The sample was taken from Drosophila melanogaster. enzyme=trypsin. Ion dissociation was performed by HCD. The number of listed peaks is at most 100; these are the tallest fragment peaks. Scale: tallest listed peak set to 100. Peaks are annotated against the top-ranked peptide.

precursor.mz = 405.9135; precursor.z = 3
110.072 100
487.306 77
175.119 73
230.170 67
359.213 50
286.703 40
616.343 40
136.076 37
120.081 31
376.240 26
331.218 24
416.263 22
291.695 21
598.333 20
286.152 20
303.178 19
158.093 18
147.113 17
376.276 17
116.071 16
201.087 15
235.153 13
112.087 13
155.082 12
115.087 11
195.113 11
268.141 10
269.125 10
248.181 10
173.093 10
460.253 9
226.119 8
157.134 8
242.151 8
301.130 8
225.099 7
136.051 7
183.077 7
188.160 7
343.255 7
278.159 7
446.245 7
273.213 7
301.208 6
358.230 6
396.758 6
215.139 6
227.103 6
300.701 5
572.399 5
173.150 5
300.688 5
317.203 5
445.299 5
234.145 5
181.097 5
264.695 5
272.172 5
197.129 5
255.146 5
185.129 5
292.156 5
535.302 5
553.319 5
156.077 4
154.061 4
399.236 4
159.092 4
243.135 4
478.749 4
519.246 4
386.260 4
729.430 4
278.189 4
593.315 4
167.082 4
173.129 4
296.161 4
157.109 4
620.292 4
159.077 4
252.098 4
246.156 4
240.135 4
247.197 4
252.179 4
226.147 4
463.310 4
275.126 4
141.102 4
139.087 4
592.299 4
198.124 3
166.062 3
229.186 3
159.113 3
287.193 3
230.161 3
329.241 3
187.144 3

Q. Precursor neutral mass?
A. 1214.719 Da; that is (m/z − 1.00728) times 3.

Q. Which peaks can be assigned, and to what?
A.
112.087,imm. R-NH3
157.109,y1-H2O
158.093,y1-NH3
175.119,y1
230.170,intact tag
235.153,b2-H2O^2
286.152,y2-NH3
291.695,b3-H2O^2
300.701,b3^2
303.178,y2
399.236,y3-NH3
416.263,y3
487.306,b2
572.399,a3
598.333,y5-H2O
616.343,y5
729.430,b4

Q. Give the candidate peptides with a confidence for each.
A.
* EK[TMT6plex]IEALQR (high)

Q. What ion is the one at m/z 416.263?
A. The peak at m/z 416.263 is y3: the last 3 residues (LQR), charge 1+.

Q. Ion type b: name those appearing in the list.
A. b2, b3 and b4.